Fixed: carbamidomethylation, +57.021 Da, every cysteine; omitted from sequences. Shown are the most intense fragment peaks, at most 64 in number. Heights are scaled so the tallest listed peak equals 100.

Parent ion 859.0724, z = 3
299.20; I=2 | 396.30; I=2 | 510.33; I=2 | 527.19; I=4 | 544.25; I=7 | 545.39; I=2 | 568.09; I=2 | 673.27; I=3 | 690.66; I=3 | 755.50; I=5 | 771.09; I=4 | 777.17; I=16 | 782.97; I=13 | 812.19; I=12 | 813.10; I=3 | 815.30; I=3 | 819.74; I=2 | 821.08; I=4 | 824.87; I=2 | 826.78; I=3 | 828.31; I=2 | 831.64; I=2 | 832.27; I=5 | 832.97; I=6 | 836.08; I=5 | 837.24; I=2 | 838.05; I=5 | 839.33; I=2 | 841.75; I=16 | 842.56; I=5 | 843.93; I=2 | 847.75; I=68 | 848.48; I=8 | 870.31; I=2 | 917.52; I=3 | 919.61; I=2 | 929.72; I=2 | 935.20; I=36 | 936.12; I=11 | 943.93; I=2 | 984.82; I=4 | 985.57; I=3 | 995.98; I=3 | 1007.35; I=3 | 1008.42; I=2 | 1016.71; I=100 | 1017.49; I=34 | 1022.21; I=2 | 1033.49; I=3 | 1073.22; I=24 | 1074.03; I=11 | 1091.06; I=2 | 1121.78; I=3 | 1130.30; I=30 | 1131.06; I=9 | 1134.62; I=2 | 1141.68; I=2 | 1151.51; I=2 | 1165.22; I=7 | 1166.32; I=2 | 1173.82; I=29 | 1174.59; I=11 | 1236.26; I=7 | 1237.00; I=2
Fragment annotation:
527.19  b5-NH3
544.25  b5
545.39  b5 isotope
755.50  y13^2
782.97  y20^3
812.19  y14^2
919.61  y7
935.20  y16^2
1016.71  y17^2
1033.49  y9
1073.22  y18^2
1130.30  y19^2
1134.62  y10
1173.82  y20^2
Proposed peptide: DNSNLYM[+15.9949]VLEFVTGGEMFSHLR (near certain)
Molecular formula: C113H171N29O36S2
Calculated mass: 2574.1883 Da
Bonds covered: 10 of 21
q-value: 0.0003
Measured neutral mass: 2574.195 Da
Order not fixed by the main ion series: D1-N2, M7-V8, E10-V12, E16-R22

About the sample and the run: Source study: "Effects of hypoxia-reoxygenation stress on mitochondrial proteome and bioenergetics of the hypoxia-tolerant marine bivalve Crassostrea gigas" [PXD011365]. Taxon: Magallana gigas. Recorded for this sample: material: gill mitochondria; extract: phosphoprotein-enriched mitochondrial proteins. Digestion: trypsin. Expect fragment mass errors of up to 0.5 m/z.